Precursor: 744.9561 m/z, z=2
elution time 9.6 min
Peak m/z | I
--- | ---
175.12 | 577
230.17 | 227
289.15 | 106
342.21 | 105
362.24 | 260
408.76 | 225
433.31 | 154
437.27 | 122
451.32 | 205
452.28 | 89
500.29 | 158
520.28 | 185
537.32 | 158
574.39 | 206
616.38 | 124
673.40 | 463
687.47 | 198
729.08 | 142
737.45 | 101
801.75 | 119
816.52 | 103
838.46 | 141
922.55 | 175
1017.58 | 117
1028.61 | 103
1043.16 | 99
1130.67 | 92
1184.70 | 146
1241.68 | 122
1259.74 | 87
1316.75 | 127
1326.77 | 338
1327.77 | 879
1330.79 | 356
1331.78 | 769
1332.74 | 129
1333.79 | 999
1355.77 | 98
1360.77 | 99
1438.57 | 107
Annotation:
175.12  y1
342.21  y3-NH3
362.24  b1
433.31  a2
574.39  b3
616.38  y6
673.40  y7
687.47  b4
816.52  b5
1017.58  b8
1028.61  y10
1130.67  b9
Candidate sequences: {"[+304.2071]-GVLLEGSGLALR": "99%"}
Share of listed intensity explained: 28% | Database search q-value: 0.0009 | Order not fixed by the main ion series: S7-G8, A10-L11

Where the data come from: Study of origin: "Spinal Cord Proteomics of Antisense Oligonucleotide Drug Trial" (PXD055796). The material is from Homo sapiens. The sample: run type: fraction series; material: spinal cord tissue; extract: high-pH reversed-phase peptide fraction; fraction: 06. enzyme=trypsin. Note that the data were acquired on Orbitrap Astral with HCD fragmentation.